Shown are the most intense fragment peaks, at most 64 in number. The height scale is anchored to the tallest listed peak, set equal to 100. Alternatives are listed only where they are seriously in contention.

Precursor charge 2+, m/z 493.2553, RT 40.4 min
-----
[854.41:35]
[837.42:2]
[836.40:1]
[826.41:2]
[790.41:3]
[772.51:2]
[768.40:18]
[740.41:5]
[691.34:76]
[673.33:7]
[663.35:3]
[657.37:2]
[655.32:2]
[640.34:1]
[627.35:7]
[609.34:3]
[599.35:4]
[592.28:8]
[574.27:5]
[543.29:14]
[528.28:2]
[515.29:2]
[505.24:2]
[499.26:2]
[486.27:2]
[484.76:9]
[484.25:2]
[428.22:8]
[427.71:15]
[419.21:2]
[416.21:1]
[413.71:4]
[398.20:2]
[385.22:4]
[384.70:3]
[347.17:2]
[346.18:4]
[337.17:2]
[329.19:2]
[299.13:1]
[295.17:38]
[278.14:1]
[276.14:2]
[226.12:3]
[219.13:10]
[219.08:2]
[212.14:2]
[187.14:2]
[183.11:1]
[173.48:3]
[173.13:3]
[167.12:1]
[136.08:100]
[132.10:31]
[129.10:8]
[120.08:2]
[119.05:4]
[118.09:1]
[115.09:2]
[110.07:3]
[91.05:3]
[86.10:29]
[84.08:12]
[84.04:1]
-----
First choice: KM(ox)AGTSVYL
Confidence in the match: confident, 99%
Modified residues: oxidation on M2 | Formula: C43H72N10O14S | Monoisotopic mass: 984.4950 Da | Error: +1.0 ppm | Explained intensity: 73% | Organism: Homo sapiens | Measured neutral mass: 984.496 Da | Residues the ladder does not order: K1-M2, G4-T5
Interpreted peaks: [(84.08, "Imm-K-NH3"), (86.10, "Imm-L/I"), (132.10, "y1"), (136.08, "Imm-Y"), (212.14, "b2-CH4SO"), (219.08, "internal M(ox)A"), (276.14, "b2"), (295.17, "y2"), (337.17, "b7-H2O 2+"), (346.18, "b7 2+"), (347.17, "b3"), (427.71, "b8 2+"), (484.25, "precursor-H2O 2+"), (505.24, "b5"), (528.28, "b6-CH4SO"), (574.27, "b6-H2O"), (592.28, "b6"), (627.35, "b7-CH4SO"), (663.35, "a7"), (673.33, "b7-H2O"), (691.34, "b7"), (790.41, "b8-CH4SO"), (826.41, "a8"), (836.40, "b8-H2O"), (854.41, "b8")]
Probably mixed in: RLDTGPQSL (2+, m/z 493.77): y2 219.13, b3 385.22, b4 486.27, b5 543.29, b6 640.34, b7 768.40

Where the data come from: The sample under study is from Homo sapiens. Recorded for this sample: run type: fraction series; strain: SK-N-MC expressing HLA-A*02:01; material: cells; health: Ewing sarcoma; treatment: interferon gamma; dose: 100 IU/mL; time: 24 h; extract: HLA class I peptides (bb7.2 immunoprecipitation); fraction: 8. The experiment did not involve protease digestion of the sample. Spectra were recorded on Orbitrap Fusion using HCD fragmentation.